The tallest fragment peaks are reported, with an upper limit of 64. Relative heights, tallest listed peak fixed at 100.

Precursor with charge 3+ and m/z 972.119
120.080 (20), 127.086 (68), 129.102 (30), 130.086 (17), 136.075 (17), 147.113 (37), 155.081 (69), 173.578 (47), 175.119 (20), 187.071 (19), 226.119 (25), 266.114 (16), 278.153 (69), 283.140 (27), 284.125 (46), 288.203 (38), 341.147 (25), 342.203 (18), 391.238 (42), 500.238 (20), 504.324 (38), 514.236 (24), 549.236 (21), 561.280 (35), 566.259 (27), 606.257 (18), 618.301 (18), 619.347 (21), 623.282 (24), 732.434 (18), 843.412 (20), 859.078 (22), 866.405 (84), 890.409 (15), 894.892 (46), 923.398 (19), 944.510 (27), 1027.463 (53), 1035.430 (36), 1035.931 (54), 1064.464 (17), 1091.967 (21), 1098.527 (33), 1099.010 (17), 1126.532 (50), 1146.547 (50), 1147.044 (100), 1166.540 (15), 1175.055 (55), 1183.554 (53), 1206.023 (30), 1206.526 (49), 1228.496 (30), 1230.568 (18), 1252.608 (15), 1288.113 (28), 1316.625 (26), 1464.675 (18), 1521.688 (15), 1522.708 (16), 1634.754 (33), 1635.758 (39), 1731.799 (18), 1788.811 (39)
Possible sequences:
  GPEGPQGPP[+15.9949]GHVGPP[+15.9949]GPDEC[+45.9877]EILDIIMK - 65%
Neutral mass: 2913.335 Da
Peaks accounted for: 1147.044 -> y21^2+ M+1 | 866.405 -> y15^2+ | 155.081 -> b2 | 278.153 -> y2 | 127.086 -> a2 | 1175.055 -> y22^2+ | 1035.931 -> b21^2+ M+1 | 1183.554 -> b13 | 1027.463 -> b11 | 1146.547 -> y21^2+ | 1126.532 -> b12 | 1206.526 -> b24^2+ M+1 | 284.125 -> b3 | 391.238 -> y3 | 1635.758 -> y14 M+1 | 1788.811 -> y16 | 504.324 -> y4 | 147.113 -> y1 | 1035.430 -> b21^2+ | 561.280 -> internal-PP[+15.9949]GHVG | 1634.754 -> y14 | 1206.023 -> b24^2+ | 129.102 -> y1-18 | 283.140 -> internal-GPQ | 566.259 -> b6 | 226.119 -> internal-PQ | 341.147 -> b4 | 514.236 -> b11^2+ | 623.282 -> b7 | 619.347 -> y5 | 549.236 -> b6-17 | 1091.967 -> b22^2+ | 187.071 -> internal-EG | 1731.799 -> y15 | 618.301 -> y10-17^2+ | 1230.568 -> y23-17^2+ | 1464.675 -> y12 | 606.257 -> b7-17 | 342.203 -> internal-ILD | 732.434 -> y6 | 130.086 -> y1-17 | 266.114 -> b3-18 | 890.409 -> b10 | 1166.540 -> b13-17 | 1252.608 -> y10 | 1521.688 -> y13

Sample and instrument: organism=Mus musculus. Sample conditions: material: lacrimal gland; strain: NOR/LtJ (NOD-derived); health: Sjögren's disease model (dry eye); time: 38 weeks of age; extract: urea lysate, S-Trap tryptic digest. The sample was digested using trypsin. Acquired on Orbitrap Fusion ETD with HCD.